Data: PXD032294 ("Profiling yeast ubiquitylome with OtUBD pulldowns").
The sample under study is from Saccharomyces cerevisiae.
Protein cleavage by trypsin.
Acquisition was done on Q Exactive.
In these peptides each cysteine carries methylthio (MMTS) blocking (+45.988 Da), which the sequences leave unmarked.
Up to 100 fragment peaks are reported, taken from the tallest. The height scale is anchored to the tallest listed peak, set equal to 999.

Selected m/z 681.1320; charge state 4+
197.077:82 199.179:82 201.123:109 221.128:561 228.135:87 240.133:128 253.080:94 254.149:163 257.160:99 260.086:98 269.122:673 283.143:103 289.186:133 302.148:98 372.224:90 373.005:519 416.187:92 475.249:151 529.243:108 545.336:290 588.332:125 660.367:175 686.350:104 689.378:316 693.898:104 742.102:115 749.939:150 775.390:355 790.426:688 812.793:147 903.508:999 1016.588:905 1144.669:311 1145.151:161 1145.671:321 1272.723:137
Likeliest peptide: NATFPGVQM[Oxidation]KFVLQKLLTTIADAAK
Reliability: 90%
Modifications: oxidation on M9; Elemental formula: C124H205N31O35S; Share of listed intensity explained: 53%; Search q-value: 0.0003; Species: Saccharomyces cerevisiae; Neutral mass: 2720.499 Da; Order taken from the database: N1-K15, A21-D22, A23-K25
Fragment matches: y2-NH3 201.123; VQ internal 228.135; PGV internal 254.149; QK internal 257.160; b3-H2O 269.122; y3 289.186; FPG internal 302.148; b4-H2O 416.187; y5 475.249; PGVQM[Oxidation] internal 529.243; y6 588.332; y7 689.378; y8 790.426; y9 903.508; y10 1016.588